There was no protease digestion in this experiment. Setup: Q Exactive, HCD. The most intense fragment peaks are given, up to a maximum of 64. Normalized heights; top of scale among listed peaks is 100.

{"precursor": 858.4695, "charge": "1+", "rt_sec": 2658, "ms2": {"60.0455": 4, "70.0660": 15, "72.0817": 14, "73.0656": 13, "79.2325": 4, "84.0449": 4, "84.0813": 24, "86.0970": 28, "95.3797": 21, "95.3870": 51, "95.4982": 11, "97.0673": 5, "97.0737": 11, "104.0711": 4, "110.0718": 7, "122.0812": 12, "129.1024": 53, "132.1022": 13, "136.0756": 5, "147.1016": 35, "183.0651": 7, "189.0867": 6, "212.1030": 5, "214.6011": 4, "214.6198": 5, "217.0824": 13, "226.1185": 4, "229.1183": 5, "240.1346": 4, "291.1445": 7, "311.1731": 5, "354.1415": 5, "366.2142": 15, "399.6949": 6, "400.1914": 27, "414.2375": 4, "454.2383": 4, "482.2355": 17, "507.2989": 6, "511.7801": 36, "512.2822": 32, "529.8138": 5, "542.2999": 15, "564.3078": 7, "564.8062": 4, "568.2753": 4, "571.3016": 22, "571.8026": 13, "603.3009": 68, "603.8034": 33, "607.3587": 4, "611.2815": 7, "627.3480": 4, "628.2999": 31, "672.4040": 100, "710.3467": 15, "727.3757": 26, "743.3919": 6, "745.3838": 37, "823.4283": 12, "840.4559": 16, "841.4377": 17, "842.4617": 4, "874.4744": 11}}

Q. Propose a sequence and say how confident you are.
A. GEGRVEVL
Match confidence: probable, 95%

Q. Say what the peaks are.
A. 132.10 is y1+, 672.40 is y6+, 400.19 is b4+, 628.30 is b6+, 727.38 is b7+, 482.24 is b5-NH3+, 611.28 is b6-NH3+, 710.35 is b7-NH3+, 840.46 is precursor-H2O+, 841.44 is precursor-NH3+, 72.08 is Imm-V, 84.04 is Imm-E-H2O, 86.10 is Imm-L/I

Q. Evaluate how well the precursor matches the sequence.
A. Theory gives m/z 858.4680; the error is then +1.8 ppm.

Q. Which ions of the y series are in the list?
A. y1 and y6.

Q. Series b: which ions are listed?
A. b4, b6 and b7.